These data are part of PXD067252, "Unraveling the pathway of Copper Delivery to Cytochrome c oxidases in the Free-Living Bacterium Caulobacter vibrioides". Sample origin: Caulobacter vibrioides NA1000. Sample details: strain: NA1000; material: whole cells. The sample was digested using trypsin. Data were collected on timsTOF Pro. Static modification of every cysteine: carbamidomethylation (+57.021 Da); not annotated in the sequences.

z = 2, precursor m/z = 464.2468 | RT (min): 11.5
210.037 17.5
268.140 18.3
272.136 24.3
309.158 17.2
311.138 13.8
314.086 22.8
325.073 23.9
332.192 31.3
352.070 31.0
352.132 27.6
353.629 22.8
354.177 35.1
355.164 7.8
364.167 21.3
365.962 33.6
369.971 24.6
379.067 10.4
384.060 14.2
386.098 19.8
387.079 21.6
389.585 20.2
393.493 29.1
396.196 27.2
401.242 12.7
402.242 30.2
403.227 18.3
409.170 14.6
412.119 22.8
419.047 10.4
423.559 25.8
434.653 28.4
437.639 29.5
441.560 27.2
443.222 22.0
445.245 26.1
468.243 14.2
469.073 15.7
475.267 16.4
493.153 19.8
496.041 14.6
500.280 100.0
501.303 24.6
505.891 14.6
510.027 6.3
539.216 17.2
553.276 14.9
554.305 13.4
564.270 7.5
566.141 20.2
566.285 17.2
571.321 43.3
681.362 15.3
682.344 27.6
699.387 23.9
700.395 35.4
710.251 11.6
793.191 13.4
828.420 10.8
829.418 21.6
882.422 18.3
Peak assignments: 332.19 y3 +NAK, 403.23 y4 +A, 500.28 y5 +P, 571.32 y6 +A, 699.39 y7 +Q, 828.42 y8 +E, 682.34 y7-NH3
Candidates, best first:
  VEQAPANAK [confident]
Theoretical neutral mass: 926.4821 Da | Intensity explained: 19% | Backbone bonds with an ion: 6 of 8 | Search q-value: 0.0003 | Protein match: Aerobic-type carbon monoxide dehydrogenase, large subunit CoxL (CCNA_00021, A0A0H3C4A2) | Protein's organism: Caulobacter vibrioides | Order not shown by the fragments: N7-K9